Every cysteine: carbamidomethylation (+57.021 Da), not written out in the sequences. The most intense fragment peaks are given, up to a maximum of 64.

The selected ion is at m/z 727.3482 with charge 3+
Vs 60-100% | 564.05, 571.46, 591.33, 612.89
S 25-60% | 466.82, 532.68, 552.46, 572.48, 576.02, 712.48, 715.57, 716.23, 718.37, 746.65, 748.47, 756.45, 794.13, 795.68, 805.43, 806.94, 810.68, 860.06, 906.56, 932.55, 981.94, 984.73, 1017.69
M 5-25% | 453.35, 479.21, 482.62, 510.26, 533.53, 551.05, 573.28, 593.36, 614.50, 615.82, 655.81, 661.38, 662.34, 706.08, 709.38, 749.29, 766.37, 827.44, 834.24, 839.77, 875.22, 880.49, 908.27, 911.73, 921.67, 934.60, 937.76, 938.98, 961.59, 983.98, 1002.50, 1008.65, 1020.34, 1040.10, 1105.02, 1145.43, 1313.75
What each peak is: 510.26: b10++; 571.46: y5; 572.48: y5 isotope; 576.02: y12-H3PO4++; 591.33: b5; 746.65: y16-H3PO4++; 756.45: b16-H3PO4++; 795.68: y16++; 805.43: b16++; 810.68: y17-H3PO4++; 875.22: y18-H3PO4++; 880.49: y8; 932.55: b9; 937.76: y9; 1008.65: b20-H2O++; 1017.69: b20++; 1145.43: b12-H3PO4
Best candidate: ADM(+15.99)EQGGNLSGS(+79.97)GPVLPTLLK
Confidence in the match: more likely than not
Other contenders: ADM(+15.99)EQGGNLS(+79.97)GSGPVLPTLLK (less likely)
The doubt is over which residue is modified.
Precursor neutral mass: 2179.023 Da

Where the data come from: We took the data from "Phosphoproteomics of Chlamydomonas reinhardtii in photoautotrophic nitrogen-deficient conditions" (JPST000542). Proteolysis was carried out with trypsin. Measured on LTQ Orbitrap. The fragment scans are low resolution (about ±0.5 m/z).